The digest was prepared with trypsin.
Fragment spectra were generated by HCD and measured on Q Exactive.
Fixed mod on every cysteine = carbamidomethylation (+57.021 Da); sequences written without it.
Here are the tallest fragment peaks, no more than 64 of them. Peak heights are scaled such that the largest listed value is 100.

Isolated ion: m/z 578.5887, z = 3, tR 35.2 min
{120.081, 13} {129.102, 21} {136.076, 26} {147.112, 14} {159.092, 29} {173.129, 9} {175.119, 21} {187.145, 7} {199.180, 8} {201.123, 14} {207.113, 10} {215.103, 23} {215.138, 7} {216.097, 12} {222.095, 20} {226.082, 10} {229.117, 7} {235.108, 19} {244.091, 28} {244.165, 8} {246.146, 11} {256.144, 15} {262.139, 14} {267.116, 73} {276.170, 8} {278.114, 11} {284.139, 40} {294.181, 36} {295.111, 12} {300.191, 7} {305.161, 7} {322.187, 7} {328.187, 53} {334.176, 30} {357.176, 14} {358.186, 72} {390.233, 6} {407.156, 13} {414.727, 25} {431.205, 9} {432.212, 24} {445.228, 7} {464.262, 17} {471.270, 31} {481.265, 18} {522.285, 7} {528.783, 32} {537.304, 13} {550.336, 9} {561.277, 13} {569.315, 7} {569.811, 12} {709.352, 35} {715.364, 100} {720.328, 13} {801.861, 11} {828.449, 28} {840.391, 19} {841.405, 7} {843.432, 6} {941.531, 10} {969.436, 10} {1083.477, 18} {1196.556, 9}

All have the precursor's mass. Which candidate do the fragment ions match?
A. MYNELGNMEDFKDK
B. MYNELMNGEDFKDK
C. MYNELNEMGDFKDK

It is C, MYNELNEMGDFKDK.

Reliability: secure, 99%
Fragment ions: Imm-F at 120.08, y1-H2O at 129.10, Imm-Y at 136.08, y1 at 147.11, y2 at 262.14, a2 at 267.12, b2 at 295.11, internal NEL at 357.18, y3 at 390.23, internal YNE at 407.16, y4 at 537.30, y6 at 709.35, y12++ at 720.33, y13++ at 801.86, y7 at 840.39, y8 at 969.44, y9 at 1083.48, y10 at 1196.56